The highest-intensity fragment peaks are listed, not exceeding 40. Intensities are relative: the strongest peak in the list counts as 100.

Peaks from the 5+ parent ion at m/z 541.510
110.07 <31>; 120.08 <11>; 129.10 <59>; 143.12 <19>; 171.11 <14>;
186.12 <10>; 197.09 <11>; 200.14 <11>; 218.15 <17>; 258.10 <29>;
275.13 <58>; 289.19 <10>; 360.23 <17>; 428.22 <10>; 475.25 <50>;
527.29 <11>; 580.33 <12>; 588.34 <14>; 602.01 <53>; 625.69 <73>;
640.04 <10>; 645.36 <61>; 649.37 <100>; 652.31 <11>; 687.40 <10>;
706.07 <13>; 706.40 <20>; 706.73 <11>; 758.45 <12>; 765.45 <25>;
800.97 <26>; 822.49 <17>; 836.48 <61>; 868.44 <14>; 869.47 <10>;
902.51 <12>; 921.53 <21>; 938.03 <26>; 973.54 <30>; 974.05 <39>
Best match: HHPERPTALALRPVIDAALGLDAAKA, 90%
Elemental formula: C120H199N37O34 | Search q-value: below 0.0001 | Observed mass: 2702.514 Da | Order not fixed by the main ion series: P3-T7, A8-D16, K25-A26
Marked peaks: 649.37 b18+++ | 625.69 b17+++ | 836.48 b15-NH3++ | 645.36 y7+ | 275.13 b2+ | 602.01 b16+++ | 475.25 y5+ | 974.05 b18++ iso1 | 110.07 imm(H) | 973.54 b18++ | 938.03 b17++ | 706.40 b20+++ iso1 | 143.12 int LG-CO | 218.15 y2+ | 360.23 y4+ | 588.34 y6+ | 171.11 int LG | 706.07 b20+++ | 902.51 b16++ | 758.45 y8+ | 200.14 y2-H2O+ | 428.22 b7++ | 289.19 y3+

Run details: Species in the dataset: Nitratidesulfovibrio vulgaris str. Hildenborough and Methanococcus maripaludis S2. Sample conditions: material: whole cells; medium: CCMA medium, anaerobic, 37 °C; time: stationary phase. The protein sample was treated with trypsin for digestion. The measurements used Orbitrap Exploris 480 as the mass spectrometer and HCD for fragmentation.